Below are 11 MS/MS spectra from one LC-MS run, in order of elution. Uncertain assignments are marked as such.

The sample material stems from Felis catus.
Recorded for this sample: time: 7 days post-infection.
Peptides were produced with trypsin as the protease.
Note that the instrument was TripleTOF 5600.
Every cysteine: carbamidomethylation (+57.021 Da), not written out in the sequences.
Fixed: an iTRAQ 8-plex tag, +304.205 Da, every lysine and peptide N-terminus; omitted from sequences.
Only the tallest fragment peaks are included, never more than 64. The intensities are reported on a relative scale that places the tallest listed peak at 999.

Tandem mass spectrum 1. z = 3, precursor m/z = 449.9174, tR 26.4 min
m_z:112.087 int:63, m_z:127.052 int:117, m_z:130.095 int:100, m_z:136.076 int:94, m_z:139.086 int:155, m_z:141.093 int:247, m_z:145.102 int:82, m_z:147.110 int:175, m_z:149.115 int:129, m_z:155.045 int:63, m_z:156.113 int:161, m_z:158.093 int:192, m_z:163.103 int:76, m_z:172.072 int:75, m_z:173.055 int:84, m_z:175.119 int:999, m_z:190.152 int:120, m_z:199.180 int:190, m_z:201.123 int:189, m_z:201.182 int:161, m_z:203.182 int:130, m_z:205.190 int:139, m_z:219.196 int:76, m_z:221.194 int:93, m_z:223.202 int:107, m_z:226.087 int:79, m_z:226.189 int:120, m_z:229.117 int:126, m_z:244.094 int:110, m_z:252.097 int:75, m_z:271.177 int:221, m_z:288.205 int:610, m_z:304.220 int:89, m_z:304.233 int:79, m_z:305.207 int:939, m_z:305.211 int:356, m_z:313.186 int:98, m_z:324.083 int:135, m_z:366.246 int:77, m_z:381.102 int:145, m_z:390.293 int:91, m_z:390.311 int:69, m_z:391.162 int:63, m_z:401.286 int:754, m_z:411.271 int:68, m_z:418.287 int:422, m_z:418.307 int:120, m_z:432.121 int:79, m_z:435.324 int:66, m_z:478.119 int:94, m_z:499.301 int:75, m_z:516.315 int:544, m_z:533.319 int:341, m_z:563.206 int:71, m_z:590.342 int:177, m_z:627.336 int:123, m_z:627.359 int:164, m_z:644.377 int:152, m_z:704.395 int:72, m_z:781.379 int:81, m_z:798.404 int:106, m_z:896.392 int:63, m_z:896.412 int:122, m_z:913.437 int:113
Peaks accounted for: 175.12 [y1 +R], 288.21 [y2 +I], 401.29 [y3 +L], 516.32 [y4 +D], 644.38 [y5 +Q], 533.32 [b2 +LD], 590.34 [b3 +G], 704.40 [b4 +N], 158.09 [y1-NH3], 271.18 [y2-NH3], 627.34 [y5-NH3], 798.40 [y7-NH3], 913.44 [y8-NH3], 112.09 [imm. R-NH3], 305.21 [whole tag]
Top candidate: LDGNQDLIR
Confidence: confident, 99%
Precursor error: -11.6 ppm; Bonds covered: 7 of 8; Source protein: Isocitrate dehydrogenase [NADP] (IDH2, A0ABI7YM89); Taxon: Felis catus; Measured neutral mass: 1346.730 Da

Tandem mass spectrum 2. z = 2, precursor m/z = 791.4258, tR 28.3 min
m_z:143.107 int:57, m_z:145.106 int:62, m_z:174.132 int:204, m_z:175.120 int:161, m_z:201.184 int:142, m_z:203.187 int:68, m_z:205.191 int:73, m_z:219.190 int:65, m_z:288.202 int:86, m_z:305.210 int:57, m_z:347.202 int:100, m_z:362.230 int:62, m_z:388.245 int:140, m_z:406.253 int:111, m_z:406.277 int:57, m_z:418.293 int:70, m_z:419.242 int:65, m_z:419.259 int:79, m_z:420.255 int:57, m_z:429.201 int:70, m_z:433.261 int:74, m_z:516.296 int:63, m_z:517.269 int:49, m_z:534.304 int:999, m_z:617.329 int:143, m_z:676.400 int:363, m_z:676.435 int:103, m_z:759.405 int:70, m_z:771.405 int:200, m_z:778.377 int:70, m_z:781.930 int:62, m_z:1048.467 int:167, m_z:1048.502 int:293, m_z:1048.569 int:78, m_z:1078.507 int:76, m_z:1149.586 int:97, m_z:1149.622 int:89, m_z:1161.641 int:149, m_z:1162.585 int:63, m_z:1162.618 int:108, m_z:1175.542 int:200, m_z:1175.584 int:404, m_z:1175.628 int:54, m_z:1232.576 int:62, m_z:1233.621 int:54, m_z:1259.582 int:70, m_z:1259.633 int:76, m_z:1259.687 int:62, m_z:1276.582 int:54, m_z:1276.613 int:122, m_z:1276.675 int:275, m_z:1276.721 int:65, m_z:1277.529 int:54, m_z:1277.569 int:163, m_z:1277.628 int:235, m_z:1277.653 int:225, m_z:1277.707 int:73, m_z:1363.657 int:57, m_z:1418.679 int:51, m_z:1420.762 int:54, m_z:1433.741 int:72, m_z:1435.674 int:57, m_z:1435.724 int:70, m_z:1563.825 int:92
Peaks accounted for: 175.12 [y1 +R], 347.20 [y3 +TA], 1149.59 [y11]
Top candidate: QTMTALGIDTAR
Confidence: likely, 70%
Measured neutral mass: 1580.837 Da

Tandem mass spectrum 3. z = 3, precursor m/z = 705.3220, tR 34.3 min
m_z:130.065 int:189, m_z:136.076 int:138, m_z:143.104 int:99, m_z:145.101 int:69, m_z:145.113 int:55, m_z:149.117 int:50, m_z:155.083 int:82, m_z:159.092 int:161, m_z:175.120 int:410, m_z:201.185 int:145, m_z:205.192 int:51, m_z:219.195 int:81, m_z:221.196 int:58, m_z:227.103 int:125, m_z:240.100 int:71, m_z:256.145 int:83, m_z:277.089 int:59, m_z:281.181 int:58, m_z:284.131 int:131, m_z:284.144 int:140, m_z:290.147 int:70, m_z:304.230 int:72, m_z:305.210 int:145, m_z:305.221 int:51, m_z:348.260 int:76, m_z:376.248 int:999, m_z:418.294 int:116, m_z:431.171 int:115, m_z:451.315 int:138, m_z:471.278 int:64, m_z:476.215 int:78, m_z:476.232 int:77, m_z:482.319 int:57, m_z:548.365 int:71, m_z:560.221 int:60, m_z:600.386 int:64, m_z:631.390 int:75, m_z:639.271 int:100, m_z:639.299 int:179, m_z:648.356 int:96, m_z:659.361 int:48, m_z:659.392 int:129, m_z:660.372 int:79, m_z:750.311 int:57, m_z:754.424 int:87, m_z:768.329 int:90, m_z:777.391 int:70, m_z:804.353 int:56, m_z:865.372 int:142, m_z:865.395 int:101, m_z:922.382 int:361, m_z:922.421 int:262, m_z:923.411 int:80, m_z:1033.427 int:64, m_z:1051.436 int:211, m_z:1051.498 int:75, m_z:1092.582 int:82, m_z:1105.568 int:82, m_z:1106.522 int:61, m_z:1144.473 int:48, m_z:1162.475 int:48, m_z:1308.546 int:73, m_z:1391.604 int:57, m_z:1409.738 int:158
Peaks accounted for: 175.12 [y1 +R], 290.15 [y2 +D], 476.23 [y3 +W], 639.30 [y4 +Y], 768.33 [y5 +E], 865.40 [y6 +P], 922.42 [y7 +G], 1051.44 [y8 +E], 1308.55 [y10 +EQ], 376.25 [b1 +A], 659.39 [b3 +PW], 750.31 [y5-H2O], 1033.43 [y8-H2O], 1162.48 [y9-NH3], 348.26 [a1], 631.39 [a3], 155.08 [int GP], 227.10 [int PE], 277.09 [int M(+15.99)E], 560.22 [int PWM(+15.99)E], 136.08 [imm. Y], 159.09 [imm. W]
Top candidate: APWM(+15.99)EQEGPEYWDR
Confidence: confident, 99%
Precursor error: -3.6 ppm; Bonds covered: 11 of 13; Measured neutral mass: 2112.944 Da

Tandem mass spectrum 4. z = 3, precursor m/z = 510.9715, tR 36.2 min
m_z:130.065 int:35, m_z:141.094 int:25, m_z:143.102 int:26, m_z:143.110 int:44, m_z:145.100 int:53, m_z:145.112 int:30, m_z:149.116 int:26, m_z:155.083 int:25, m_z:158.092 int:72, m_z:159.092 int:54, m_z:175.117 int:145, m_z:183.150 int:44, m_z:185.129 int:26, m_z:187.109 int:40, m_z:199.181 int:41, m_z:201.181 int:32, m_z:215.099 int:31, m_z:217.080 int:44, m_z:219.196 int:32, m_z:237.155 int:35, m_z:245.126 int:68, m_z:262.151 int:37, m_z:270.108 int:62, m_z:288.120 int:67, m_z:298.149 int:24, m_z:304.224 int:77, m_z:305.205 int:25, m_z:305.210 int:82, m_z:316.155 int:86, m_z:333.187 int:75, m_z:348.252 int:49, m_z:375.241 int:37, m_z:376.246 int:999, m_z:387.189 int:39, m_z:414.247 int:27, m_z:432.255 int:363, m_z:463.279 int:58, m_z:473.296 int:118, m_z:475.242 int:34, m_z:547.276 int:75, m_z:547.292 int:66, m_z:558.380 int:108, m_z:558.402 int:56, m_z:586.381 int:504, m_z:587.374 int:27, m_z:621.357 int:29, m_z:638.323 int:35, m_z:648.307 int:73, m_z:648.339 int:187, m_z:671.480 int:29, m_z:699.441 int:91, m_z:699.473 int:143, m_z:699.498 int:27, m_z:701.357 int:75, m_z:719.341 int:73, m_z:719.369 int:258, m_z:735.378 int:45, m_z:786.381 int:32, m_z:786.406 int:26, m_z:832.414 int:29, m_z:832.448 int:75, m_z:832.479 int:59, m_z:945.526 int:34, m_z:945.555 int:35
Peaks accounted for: 175.12 [y1 +R], 262.15 [y2 +S], 333.19 [y3 +A], 432.26 [y4 +V], 547.28 [y5 +D], 648.34 [y6 +T], 719.37 [y7 +A], 832.45 [y8 +I], 945.53 [y9 +L], 376.25 [b1 +A], 473.30 [b2 +P], 586.38 [b3 +I], 699.47 [b4 +L], 158.09 [y1-NH3], 245.13 [y2-NH3], 414.25 [y4-H2O], 316.16 [y6-NH3++], 701.36 [y7-H2O], 348.25 [a1], 558.40 [a3], 185.13 [int IA], 217.08 [int TD], 270.11 [int ATD-H2O], 288.12 [int ATD], 305.21 [whole tag]
Top candidate: APILIATDVASR
Confidence: confident, 99%
Precursor error: -10.3 ppm; Bonds covered: 11 of 11; Measured neutral mass: 1529.893 Da

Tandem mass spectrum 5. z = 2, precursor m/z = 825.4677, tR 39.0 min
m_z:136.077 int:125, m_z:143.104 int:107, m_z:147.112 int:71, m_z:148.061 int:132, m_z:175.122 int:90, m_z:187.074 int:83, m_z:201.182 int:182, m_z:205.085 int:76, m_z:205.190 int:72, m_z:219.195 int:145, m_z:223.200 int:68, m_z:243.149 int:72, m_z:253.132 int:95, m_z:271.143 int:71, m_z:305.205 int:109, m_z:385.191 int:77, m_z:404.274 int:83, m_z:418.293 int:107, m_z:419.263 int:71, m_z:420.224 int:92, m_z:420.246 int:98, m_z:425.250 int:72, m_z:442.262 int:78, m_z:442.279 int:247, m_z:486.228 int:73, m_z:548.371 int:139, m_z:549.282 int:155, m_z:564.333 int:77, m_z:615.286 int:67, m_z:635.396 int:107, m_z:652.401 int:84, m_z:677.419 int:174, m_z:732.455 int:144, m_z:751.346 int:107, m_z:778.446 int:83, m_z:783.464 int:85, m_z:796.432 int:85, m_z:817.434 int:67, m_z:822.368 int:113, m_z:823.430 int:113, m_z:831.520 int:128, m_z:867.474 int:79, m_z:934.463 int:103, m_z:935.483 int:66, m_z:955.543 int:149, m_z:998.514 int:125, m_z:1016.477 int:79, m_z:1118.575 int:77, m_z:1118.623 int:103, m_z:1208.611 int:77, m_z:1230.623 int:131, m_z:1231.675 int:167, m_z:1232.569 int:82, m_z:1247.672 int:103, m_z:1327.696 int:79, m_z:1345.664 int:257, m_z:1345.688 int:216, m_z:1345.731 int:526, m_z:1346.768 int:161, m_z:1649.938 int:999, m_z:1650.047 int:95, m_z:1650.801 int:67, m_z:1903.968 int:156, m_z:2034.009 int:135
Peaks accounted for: 175.12 [y1 +R], 442.28 [y4 +PIG], 652.40 [y6 +PL], 783.46 [y7 +M], 955.54 [y9 +TA], 1118.62 [y10 +Y], 1231.68 [y11 +L], 419.26 [b1 +N], 867.47 [b5], 998.51 [b6 +M], 425.25 [y4-NH3], 635.40 [y6-NH3], 778.45 [b4-H2O], 1649.94 [p], 136.08 [imm. Y]
Top candidate: NLYTAMPLPIGR
Confidence: confident, 99%
Precursor error: -4.2 ppm; Bonds covered: 7 of 11; Source protein: Protein argonaute-2 (AGO2, A0ABI7WFL5); Taxon: Felis catus; Measured neutral mass: 1648.921 Da

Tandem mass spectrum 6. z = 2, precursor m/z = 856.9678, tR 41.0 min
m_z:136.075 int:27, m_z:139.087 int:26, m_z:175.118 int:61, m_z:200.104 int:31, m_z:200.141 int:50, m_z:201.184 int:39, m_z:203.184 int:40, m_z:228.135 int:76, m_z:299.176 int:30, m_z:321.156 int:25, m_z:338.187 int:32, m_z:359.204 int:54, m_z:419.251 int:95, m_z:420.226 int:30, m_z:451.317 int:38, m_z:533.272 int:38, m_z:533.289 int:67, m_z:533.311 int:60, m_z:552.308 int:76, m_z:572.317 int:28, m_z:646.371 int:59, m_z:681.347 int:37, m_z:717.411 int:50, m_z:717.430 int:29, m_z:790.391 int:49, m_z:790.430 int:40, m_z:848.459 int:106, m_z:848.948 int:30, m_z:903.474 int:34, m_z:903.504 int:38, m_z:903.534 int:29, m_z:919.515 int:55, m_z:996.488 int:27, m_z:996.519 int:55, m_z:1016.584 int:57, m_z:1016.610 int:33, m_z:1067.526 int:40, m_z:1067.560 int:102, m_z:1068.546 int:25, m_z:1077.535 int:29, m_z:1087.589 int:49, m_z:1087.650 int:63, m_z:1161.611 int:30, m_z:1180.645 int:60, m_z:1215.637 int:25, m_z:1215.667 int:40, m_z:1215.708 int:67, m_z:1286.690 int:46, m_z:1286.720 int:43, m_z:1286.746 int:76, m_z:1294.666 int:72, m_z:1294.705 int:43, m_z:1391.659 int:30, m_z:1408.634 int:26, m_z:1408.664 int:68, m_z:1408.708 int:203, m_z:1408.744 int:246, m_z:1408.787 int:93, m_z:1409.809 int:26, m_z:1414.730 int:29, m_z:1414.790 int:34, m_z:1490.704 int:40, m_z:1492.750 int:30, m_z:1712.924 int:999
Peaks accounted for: 175.12 [y1 +R], 338.19 [y2 +Y], 552.31 [y4 +LT], 681.35 [y5 +E], 996.52 [y8 +MAL], 1067.56 [y9 +A], 1180.65 [y10 +I], 1294.67 [y11 +N], 419.25 [b1 +N], 533.29 [b2 +N], 646.37 [b3 +I], 717.41 [b4 +A], 848.46 [b5 +M], 919.52 [b6 +A], 1161.61 [b8 +LE], 321.16 [y2-NH3], 136.08 [imm. Y]
Top candidate: NNIAMALELTYR
Confidence: confident, 99%
Precursor error: -1.4 ppm; Bonds covered: 10 of 11; Source protein: ATP synthase subunit b (ATP5PB, A0ABI7Z181); Taxon: Felis catus; Measured neutral mass: 1711.921 Da

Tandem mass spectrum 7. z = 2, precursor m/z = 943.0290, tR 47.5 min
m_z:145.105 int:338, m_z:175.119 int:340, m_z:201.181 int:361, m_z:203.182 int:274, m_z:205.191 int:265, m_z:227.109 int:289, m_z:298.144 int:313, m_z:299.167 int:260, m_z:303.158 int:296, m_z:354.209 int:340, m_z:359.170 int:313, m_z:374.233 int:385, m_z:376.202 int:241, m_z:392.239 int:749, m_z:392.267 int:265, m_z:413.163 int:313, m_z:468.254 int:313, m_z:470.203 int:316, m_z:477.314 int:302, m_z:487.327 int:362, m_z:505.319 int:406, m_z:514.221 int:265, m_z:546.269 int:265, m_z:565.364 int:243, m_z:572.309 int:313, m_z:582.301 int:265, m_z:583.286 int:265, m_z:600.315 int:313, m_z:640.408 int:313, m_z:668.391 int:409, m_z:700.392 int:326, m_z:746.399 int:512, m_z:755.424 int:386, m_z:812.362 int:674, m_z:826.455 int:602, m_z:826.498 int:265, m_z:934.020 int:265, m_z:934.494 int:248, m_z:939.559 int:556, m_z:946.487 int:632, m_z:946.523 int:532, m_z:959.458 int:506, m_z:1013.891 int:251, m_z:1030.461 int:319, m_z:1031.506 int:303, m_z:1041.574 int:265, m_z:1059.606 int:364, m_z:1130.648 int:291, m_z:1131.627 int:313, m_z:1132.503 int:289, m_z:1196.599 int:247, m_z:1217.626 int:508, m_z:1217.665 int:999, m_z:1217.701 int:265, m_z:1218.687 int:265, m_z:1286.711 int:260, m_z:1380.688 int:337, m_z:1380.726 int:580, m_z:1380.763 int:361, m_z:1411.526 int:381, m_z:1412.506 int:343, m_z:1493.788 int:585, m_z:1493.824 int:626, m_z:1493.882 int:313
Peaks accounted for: 175.12 [y1 +R], 746.40 [y6], 946.52 [y8 +SL], 1059.61 [y9 +I], 1130.65 [y10 +A], 1217.67 [y11 +S], 1380.73 [y12 +Y], 1493.82 [y13 +L], 392.24 [b1 +S], 505.32 [b2 +L], 668.39 [b3 +Y], 755.42 [b4 +S], 826.46 [b5 +A], 939.56 [b6 +I], 1286.71 [b9 +SLF], 354.21 [y3-NH3], 468.25 [y4-NH3], 582.30 [y5-NH3], 1041.57 [y9-H2O], 487.33 [b2-H2O], 640.41 [a3], 934.02 [p-H2O++]
Top candidate: SLYSAISLFNNPVR
Confidence: confident, 99%
Precursor error: +1.2 ppm; Bonds covered: 9 of 13; Source protein: Asporin (ASPN, A0ABI7X2L0); Taxon: Felis catus; Measured neutral mass: 1884.043 Da

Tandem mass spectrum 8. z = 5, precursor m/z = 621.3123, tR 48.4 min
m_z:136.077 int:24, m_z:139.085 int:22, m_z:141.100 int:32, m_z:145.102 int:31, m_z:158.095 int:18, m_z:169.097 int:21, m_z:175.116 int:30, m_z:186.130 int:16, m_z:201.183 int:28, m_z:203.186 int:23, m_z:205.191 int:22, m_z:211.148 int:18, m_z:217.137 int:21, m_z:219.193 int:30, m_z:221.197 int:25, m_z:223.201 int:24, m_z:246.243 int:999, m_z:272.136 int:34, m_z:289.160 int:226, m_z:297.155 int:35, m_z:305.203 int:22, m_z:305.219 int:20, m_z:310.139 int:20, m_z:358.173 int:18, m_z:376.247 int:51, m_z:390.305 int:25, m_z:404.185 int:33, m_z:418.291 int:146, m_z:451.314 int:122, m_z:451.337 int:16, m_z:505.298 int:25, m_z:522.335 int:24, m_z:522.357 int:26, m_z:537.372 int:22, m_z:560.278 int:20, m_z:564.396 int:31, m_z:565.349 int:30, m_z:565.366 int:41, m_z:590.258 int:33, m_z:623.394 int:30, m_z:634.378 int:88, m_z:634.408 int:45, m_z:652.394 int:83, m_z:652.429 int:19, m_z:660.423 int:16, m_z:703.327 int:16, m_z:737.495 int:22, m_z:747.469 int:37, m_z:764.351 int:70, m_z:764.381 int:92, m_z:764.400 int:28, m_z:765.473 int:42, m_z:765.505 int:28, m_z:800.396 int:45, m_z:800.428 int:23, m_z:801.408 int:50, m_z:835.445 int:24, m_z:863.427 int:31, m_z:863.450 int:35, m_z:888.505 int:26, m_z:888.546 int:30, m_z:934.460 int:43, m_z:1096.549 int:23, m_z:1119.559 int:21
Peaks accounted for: 451.31 [y1 +K], 522.36 [y2 +A], 623.39 [y3 +T], 800.40 [y12++], 376.25 [b1 +A], 505.30 [b2 +E], 764.38 [b5 +GSD], 863.45 [b6 +V], 934.46 [b7 +A], 1119.56 [b9 +NA], 835.45 [a6]
Top candidate: AEGSDVANAVLDGADCIMLSGETAK
Confidence: probable, 90%
Precursor error: -7.1 ppm; Bonds covered: 10 of 24; Source protein: Pyruvate kinase PKM (PKM, P11979); Taxon: Felis catus; Measured neutral mass: 3101.525 Da

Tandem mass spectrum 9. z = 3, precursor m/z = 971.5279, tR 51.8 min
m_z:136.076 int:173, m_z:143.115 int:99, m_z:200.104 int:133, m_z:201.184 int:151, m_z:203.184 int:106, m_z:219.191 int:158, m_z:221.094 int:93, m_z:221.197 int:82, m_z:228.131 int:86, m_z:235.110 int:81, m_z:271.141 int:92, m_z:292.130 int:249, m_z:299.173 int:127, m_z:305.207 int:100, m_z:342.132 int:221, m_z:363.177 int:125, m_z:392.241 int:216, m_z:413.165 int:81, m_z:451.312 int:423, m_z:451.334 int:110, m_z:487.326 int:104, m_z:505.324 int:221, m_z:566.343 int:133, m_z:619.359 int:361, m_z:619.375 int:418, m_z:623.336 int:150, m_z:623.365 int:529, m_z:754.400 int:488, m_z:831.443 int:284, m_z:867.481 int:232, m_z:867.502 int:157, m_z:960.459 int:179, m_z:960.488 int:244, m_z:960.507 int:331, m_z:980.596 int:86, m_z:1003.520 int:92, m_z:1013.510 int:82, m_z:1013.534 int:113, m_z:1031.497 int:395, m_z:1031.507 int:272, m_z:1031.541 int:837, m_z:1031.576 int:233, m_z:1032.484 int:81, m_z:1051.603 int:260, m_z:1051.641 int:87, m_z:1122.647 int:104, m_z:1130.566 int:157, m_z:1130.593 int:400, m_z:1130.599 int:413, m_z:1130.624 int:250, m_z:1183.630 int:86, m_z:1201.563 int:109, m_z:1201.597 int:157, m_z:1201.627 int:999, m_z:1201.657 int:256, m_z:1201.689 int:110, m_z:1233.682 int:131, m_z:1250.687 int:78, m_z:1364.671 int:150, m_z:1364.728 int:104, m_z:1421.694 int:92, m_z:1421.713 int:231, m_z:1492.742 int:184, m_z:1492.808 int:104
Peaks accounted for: 451.31 [y1 +K], 566.34 [y2 +D], 623.37 [y3 +G], 754.40 [y4 +M], 867.48 [y5 +L], 1051.60 [y7 +AI], 1122.65 [y8 +A], 1250.69 [y9 +Q], 392.24 [b1 +S], 505.32 [b2 +I], 619.38 [b3 +N], 831.44 [b5 +PD], 960.49 [b6 +E], 1031.54 [b7 +A], 1130.60 [b8 +V], 1201.63 [b9 +A], 1364.67 [b10 +Y], 1421.71 [b11 +G], 1492.74 [b12 +A], 1233.68 [y9-NH3], 1013.51 [b7-H2O], 1183.63 [b9-H2O], 228.13 [int IN], 413.17 [int PDEA], 136.08 [imm. Y]
Top candidate: SINPDEAVAYGAAVQAAILMGDK
Confidence: confident, 99%
Precursor error: +1.5 ppm; Bonds covered: 19 of 22; Measured neutral mass: 2911.562 Da

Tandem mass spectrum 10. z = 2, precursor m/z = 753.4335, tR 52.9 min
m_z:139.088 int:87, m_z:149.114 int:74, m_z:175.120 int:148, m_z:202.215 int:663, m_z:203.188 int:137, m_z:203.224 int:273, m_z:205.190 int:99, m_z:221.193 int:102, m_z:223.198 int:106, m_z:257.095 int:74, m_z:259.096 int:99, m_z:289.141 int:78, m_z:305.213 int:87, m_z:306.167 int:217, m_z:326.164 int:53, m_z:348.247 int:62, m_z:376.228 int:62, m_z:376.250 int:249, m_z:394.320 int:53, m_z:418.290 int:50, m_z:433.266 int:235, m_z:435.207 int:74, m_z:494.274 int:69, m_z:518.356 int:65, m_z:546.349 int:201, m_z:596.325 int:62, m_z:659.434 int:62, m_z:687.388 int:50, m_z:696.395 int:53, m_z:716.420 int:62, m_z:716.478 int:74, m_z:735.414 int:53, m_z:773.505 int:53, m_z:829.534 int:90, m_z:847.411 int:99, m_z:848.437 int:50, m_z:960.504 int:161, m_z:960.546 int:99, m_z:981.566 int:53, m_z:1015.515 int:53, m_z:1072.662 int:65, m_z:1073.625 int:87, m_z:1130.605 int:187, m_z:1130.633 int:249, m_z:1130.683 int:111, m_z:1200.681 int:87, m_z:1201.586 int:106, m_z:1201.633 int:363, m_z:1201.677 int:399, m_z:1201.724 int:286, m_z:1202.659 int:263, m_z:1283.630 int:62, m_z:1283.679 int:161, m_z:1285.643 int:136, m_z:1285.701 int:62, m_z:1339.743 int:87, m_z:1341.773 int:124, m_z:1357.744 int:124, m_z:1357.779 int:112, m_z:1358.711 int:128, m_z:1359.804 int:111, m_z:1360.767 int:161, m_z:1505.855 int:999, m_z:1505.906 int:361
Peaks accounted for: 175.12 [y1 +R], 435.21 [y3 +EM], 847.41 [y7], 960.50 [y8 +L], 1130.63 [y10 +GL], 376.25 [b1 +A], 433.27 [b2 +G], 546.35 [b3 +L], 659.43 [b4 +L], 829.53 [b6 +GL], 1200.68 [b9 +LEE], 348.25 [a1], 518.36 [a3], 1505.86 [p], 305.21 [whole tag]
Top candidate: AGLLGLLEEMR
Confidence: confident, 99%
Precursor error: -4.4 ppm; Bonds covered: 8 of 10; Measured neutral mass: 1504.852 Da

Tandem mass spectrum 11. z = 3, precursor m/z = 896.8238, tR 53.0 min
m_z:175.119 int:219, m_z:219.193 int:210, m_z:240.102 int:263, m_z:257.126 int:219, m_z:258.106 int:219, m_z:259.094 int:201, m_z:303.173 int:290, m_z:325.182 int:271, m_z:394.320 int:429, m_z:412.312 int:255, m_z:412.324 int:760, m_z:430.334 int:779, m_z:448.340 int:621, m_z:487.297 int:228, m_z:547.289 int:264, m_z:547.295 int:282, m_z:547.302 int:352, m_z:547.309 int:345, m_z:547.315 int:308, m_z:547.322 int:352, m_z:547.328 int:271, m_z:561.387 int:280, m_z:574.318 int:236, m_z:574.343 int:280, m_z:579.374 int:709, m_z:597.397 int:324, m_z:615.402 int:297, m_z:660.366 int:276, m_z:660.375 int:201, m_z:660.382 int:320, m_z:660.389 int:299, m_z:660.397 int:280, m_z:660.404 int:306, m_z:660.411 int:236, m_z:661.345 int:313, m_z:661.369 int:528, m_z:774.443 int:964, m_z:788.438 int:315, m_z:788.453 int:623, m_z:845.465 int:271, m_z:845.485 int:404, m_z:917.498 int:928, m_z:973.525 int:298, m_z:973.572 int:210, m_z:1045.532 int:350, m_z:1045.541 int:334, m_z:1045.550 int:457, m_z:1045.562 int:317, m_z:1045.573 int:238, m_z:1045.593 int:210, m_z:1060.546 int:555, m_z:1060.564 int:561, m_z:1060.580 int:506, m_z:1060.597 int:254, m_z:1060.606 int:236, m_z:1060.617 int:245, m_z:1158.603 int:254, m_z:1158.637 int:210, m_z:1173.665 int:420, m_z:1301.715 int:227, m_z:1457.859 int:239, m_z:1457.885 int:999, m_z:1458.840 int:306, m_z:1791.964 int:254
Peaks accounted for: 175.12 [y1 +R], 303.17 [y3 +AG], 487.30 [y5 +AI], 661.37 [y7 +SS], 774.44 [y8 +L], 845.49 [y9 +A], 973.53 [y10 +Q], 1060.58 [y11 +S], 1173.67 [y12 +L], 1301.72 [y13 +Q], 547.32 [b3 +GGQ], 660.40 [b4 +L], 788.45 [b5 +Q], 917.50 [b6 +E], 1045.56 [b7 +Q], 1158.64 [b8 +L]
Top candidate: GGQLQEQLTQQLSQALSSAIAGR
Confidence: confident, 99%
Precursor error: -0.5 ppm; Bonds covered: 16 of 22; Source protein: Enhancer of mRNA-decapping protein 4 (EDC4, A0ABI7W8D3); Taxon: Felis catus; Measured neutral mass: 2687.450 Da